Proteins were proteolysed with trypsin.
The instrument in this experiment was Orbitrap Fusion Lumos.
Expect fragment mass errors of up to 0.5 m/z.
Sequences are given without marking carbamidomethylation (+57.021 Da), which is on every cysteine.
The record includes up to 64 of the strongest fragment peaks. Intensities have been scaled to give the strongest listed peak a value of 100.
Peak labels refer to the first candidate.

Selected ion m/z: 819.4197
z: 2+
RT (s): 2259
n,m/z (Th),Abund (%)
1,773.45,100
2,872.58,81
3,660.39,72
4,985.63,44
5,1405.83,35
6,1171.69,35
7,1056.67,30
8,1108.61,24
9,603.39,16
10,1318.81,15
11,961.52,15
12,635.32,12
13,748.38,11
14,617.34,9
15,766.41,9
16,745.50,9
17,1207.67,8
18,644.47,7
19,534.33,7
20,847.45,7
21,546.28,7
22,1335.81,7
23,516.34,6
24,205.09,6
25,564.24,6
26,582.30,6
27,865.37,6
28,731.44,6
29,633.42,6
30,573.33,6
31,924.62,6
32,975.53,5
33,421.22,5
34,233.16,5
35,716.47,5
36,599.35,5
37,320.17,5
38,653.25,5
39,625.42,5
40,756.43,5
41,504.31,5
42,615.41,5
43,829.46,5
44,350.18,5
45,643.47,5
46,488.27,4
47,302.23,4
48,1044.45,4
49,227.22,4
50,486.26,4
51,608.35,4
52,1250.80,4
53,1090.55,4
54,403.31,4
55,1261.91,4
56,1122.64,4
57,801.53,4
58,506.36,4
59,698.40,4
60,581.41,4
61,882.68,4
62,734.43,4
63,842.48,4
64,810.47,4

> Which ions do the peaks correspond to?
205.09 = a2, 233.16 = b2, 302.23 = b3-H2O, 320.17 = b3, 546.28 = y6, 564.24 = b5-H2O, 582.30 = b5, 603.39 = y7, 625.42 = a6, 635.32 = b6-H2O, 653.25 = b6, 660.39 = y8, 748.38 = b7-H2O, 756.43 = y9-NH3, 766.41 = b7, 773.45 = y9, 810.47 = prec-H2O^2, 847.45 = b8-H2O, 865.37 = b8, 872.58 = y10, 961.52 = b9-NH3, 985.63 = y11, 1056.67 = y12, 1171.69 = y13, 1318.81 = y14, 1405.83 = y15

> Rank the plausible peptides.
TMSFDALVIGGGGSGLR 99%

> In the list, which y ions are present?
y6, y7, y8, y9, y10, y11, y12, y13, y14 and y15.

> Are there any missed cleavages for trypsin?
The peptide contains none.

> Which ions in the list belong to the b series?
b2, b3, b5, b6, b7 and b8.